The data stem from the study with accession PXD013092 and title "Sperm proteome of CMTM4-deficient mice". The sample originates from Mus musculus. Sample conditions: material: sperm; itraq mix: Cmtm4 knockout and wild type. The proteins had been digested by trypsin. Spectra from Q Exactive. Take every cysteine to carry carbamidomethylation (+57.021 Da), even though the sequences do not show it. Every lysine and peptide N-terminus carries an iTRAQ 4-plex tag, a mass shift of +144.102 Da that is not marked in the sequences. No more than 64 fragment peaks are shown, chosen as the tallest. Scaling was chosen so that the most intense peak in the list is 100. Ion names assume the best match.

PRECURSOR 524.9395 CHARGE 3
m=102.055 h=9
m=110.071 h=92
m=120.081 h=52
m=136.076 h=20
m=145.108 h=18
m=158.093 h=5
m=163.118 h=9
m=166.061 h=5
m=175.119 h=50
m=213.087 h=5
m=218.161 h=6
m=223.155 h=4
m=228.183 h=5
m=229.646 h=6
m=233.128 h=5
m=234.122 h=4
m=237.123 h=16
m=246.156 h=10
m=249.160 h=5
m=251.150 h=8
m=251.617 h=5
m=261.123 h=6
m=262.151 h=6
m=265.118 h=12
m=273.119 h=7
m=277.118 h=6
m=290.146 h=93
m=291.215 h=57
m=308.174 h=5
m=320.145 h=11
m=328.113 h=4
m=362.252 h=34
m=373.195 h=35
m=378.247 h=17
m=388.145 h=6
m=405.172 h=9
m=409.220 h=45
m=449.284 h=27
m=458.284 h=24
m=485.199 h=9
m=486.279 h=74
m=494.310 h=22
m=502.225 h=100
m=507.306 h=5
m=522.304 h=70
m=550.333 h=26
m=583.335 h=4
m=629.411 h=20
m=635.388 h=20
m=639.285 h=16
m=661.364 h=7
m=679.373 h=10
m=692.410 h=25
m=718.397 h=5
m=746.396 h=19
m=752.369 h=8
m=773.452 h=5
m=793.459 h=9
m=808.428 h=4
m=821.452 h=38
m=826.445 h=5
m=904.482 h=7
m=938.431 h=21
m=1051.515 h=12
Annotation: y1 (175.119), y2 (290.146), y3 (405.172), y4 (502.225), y4++ (251.617), y5 (639.285), y5++ (320.145), y6 (752.369), y8 (938.431), y9 (1051.515), b1 (246.156), b2 (409.220), b3 (522.304), b4 (635.388), b5 (692.410), b6 (821.452), y1-NH3 (158.093), y2-NH3 (273.119), y3-NH3 (388.145), y4-NH3 (485.199), a1 (218.161), a3 (494.310), a6 (793.459), int PD (213.087), int LH-CO (223.155), int LH (251.150), int PDD (328.113), imm(E) (102.055), imm(H) (110.071), imm(Y) (136.076), cleaved tag (145.108)
ID: TYIIGELHPDDR, probability 0.99
Modifications: only the fixed ones
Calculated mass: 1571.8066 Da
Precursor mass error: -6.3 ppm
Matched intensity: 59%
Taxon: Mus musculus
Precursor neutral mass: 1571.797 Da
Order taken from the database: none